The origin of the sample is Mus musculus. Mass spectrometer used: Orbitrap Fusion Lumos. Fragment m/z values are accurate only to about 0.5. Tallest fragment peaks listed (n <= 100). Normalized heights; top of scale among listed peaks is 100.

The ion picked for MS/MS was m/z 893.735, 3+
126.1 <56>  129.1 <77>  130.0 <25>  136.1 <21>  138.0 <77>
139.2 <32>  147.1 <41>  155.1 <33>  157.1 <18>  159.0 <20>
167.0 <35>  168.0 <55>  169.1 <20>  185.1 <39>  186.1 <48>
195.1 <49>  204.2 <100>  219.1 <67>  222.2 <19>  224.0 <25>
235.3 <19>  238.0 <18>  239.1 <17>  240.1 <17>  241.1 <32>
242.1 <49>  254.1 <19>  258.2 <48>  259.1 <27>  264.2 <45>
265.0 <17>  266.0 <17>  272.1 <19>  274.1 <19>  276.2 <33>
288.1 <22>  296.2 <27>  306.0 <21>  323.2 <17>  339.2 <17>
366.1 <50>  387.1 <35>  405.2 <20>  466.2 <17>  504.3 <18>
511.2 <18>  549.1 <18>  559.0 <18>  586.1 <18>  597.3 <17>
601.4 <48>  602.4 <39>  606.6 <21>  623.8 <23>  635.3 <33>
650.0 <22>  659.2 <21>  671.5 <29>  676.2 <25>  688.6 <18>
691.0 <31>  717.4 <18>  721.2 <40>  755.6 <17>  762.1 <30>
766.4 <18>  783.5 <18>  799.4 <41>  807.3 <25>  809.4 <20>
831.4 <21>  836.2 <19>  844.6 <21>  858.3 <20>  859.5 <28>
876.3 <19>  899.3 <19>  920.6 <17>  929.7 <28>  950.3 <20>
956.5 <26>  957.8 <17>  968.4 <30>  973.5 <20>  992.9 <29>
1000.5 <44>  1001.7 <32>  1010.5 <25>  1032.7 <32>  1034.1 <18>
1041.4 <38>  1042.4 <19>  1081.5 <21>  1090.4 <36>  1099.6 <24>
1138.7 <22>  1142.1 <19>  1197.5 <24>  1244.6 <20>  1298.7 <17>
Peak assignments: 129.1 (y1-H2O); 147.1 (y1); 219.1 (b2); 276.2 (y2); 288.1 (b3-H2O); 306.0 (b3); 405.2 (y3); 504.3 (y4); 597.3 (b6); 601.4 (y5); 650.0 (y11²⁺); 1090.4 (y20²⁺); 1197.5 (y10); 1244.6 (b13); 1298.7 (y11)
Putative peptide: M(+15.99)ASPPPSGPPS(+79.97)AAHTPFHQSPVEEK - low / M(+15.99)ASPPPSGPPSAAHT(+79.97)PFHQSPVEEK - very low / M(+15.99)ASPPPS(+79.97)GPPSAAHTPFHQSPVEEK - very low
The fragments leave the site open.
Species: Mus musculus
Neutral mass: 2678.183 Da